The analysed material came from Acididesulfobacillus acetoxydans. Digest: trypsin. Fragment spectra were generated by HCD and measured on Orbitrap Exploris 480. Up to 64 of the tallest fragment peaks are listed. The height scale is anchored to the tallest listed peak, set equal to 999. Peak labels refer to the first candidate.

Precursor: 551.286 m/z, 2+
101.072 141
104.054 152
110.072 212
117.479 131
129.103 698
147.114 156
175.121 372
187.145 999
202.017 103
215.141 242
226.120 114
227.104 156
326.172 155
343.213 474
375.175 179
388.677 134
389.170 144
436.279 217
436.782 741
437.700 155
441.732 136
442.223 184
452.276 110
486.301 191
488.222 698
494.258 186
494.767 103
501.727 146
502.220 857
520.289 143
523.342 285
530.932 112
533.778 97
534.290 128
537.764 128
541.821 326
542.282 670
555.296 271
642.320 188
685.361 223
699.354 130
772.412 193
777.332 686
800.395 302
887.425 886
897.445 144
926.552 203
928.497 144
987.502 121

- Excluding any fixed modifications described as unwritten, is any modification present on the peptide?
  The answer is no.

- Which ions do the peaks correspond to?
  175.121: y1, 343.213: y3, 555.296: y5, 642.320: y6, 800.395: y8, 887.425: y9, 215.141: b2, 442.223: b5-18, 187.145: a2, 542.282: precursor-18^2

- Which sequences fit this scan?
  TLSGTSPDPAR
Estimated probability: 0.99

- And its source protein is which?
  ABC transporter (DEACI_1573, A0A8S0W3F8), residues 103 to 113.

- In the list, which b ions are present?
  b2.

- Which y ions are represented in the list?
  y1, y3, y5, y6, y8 and y9.

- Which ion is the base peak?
  m/z 187.145: a2, the first 2 residues (TL), charge 1+, minus CO.